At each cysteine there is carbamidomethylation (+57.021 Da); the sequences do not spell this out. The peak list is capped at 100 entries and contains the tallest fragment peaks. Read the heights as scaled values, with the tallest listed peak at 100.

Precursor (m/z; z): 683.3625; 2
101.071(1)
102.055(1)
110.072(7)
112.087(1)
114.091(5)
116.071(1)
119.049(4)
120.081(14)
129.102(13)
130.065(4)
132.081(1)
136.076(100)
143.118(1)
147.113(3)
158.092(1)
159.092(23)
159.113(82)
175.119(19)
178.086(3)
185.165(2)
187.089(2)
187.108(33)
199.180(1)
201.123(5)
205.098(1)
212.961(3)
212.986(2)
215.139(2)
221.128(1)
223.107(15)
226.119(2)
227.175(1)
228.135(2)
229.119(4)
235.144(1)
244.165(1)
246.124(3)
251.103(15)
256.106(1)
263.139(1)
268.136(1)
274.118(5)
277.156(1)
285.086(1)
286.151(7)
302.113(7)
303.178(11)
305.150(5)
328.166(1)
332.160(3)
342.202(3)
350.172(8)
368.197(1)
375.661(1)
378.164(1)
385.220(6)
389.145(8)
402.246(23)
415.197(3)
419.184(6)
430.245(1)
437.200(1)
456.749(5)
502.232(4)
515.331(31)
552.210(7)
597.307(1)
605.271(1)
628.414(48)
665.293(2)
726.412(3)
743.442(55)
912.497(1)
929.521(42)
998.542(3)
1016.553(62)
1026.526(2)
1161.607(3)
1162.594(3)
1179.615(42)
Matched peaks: immonium Q (101.071), immonium R-NH3 (112.087), immonium Y (136.076), y1-NH3 (158.092), immonium W (159.092), a2 (159.113), y1 (175.119), b2 (187.108), II-CO internal (199.180), DI-CO internal (201.123), YS-CO internal (223.107), II internal (227.175), VQ internal (228.135), DI internal (229.119), VY-CO internal (235.144), SW-CO internal (246.124), YS internal (251.103), SW-H2O internal (256.106), VY internal (263.139), SW internal (274.118), y2-NH3 (286.151), WD internal (302.113), y2 (303.178), b3-H2O (332.160), DII internal (342.202), b3 (350.172), y3-NH3 (385.220), SWD internal (389.145), y3 (402.246), WDI internal (415.197), b4 (437.200), y7-NH3^2 (456.749), SWDI internal (502.232), y4 (515.331), YSWD internal (552.210), b5-H2O (605.271), y5 (628.414), y6-NH3 (726.412), y6 (743.442), y7-NH3 (912.497), y7 (929.521), y8-H2O (998.542), y8 (1016.553), y9-H2O (1161.607), y9-NH3 (1162.594), y9 (1179.615)
First choice: SVYSWDIIVQR
Probability correct: 0.99
Other candidates: n/a
Mods: none
Monoisotopic mass: 1364.7089 Da
Mass error: +1.2 ppm
Bond coverage: 9 of 10
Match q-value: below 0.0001
Taxon: Dreissena polymorpha
Residues the ladder does not order: S1-V2

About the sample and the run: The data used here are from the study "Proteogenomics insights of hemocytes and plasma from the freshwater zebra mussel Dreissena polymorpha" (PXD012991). The analysed material came from Dreissena polymorpha. Proteins were subjected to digestion with trypsin. The instrument used was Q Exactive.